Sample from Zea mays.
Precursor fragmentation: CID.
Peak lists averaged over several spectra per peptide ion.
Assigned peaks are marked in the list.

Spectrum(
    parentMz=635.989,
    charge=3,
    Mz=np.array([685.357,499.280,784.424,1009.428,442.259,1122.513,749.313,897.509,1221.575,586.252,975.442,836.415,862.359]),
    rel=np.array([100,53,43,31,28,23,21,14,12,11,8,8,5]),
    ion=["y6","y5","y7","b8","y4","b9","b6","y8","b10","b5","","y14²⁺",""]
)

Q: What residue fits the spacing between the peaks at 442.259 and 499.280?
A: They sit 57.021 apart, and that matches glycine (G) (residue mass 57.021).

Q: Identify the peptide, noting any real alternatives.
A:
  FSVDHYPYLVWGPPTK 99%